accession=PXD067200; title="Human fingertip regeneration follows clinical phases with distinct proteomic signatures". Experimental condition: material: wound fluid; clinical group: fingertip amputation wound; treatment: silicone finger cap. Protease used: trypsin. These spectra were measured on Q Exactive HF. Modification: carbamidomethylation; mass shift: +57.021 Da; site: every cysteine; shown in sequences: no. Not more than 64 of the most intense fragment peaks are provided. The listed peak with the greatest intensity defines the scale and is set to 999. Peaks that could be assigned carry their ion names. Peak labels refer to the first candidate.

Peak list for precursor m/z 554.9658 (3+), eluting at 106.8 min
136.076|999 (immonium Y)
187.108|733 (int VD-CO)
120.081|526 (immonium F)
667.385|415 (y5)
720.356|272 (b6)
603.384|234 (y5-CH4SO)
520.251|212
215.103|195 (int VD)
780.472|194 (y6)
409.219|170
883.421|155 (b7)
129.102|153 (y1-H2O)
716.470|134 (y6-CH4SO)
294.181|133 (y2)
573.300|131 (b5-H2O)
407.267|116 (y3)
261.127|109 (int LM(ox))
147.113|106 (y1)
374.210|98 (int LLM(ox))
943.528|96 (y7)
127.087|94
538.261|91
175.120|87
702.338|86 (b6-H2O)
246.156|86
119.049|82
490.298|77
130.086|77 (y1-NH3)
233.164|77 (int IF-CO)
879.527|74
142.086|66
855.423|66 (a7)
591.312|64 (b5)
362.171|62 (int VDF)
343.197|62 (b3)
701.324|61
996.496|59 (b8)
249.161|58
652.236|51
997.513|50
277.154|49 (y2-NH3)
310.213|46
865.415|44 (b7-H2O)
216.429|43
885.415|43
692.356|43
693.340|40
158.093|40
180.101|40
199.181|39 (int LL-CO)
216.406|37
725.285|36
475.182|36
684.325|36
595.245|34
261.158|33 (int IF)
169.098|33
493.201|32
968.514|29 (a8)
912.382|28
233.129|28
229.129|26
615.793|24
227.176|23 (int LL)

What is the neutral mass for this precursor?
1661.876 Da [(m/z − 1.00728) × 3].

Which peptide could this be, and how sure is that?
KVDFTEYLLM(ox)IFK [0.99]

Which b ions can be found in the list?
b3, b5, b6, b7 and b8.

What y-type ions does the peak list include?
y1, y2, y3, y5, y6 and y7.

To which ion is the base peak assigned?
m/z 136.076, ion immonium Y, the immonium ion of tyrosine.

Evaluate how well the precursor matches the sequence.
With a calculated m/z of 554.9652, the error comes to +1.0 ppm.